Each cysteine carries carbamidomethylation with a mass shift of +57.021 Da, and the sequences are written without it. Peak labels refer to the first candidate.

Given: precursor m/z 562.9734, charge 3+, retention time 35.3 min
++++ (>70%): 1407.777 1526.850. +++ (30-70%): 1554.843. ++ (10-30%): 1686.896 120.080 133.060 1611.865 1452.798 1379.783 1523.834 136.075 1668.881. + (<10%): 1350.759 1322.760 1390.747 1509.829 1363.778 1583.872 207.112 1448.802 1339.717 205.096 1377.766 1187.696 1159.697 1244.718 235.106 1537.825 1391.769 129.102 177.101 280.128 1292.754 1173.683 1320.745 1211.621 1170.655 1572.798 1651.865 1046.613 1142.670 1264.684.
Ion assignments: 133.060 is y2; 280.128 is y3; 1211.621 is y11; 1339.717 is y12; 1452.798 is y13; 1523.834 is y14; 235.106 is b2; 1187.696 is b10; 1350.759 is b11; 1407.777 is b12; 1554.843 is b13; 1611.865 is b14; 1390.747 is b12-NH3; 1537.825 is b13-NH3; 207.112 is a2; 1159.697 is a10; 1322.760 is a11; 1379.783 is a12; 1526.850 is a13; 1583.872 is a14; 1686.896 is parent; 177.101 is int(GF-CO); 205.096 is int(GF); 120.080 is Imm-F; 136.075 is Imm-Y
Ranked matches: {"YALKRQGRTLYGFGG": "very high"}
Molecular formula: C77H119N23O20
Calculated mass: 1685.9002 Da
Mass error: -1.1 ppm
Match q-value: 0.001
Source protein: Histone H4 (H4C1, P62805)
Observed mass: 1685.898 Da

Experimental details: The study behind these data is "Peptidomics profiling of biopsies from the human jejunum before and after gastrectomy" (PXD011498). Sample from Homo sapiens. Sample details: material: jejunum biopsy tissue; extract: peptides, guanidine HCl homogenate, acetonitrile precipitation, HLB solid phase extraction, reduced and alkylated. Enzyme field: none; sample not digested. Instrument = Q Exactive.